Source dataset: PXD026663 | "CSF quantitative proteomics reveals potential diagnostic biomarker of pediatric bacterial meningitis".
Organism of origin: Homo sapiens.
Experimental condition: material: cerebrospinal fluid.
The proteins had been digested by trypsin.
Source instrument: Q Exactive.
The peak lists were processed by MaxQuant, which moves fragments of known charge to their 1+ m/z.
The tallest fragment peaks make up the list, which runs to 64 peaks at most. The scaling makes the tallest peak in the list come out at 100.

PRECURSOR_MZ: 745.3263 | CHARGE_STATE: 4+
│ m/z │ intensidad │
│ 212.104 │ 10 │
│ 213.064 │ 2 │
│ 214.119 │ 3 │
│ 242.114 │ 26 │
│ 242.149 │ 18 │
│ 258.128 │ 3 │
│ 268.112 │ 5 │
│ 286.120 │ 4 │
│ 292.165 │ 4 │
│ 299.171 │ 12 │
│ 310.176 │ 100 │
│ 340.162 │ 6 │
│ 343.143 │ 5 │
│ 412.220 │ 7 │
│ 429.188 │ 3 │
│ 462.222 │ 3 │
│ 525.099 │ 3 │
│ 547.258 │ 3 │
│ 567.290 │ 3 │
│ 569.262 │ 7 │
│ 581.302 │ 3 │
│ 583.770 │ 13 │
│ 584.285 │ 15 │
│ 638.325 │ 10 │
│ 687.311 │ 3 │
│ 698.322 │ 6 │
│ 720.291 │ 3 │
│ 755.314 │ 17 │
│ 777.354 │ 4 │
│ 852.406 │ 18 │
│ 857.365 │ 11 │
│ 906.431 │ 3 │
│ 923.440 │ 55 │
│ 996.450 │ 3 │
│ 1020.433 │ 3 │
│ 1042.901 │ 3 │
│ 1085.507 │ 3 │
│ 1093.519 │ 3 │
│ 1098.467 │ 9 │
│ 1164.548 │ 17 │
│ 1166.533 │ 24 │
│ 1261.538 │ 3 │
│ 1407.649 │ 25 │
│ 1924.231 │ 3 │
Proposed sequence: METSSMLSSLNDEC(cam)KSDNYIEPHYK, 60%
Fragment assignments: y2-H2O = 292.165 | y2 = 310.176 | y12^2+ = 777.354 | b15^2+ = 857.365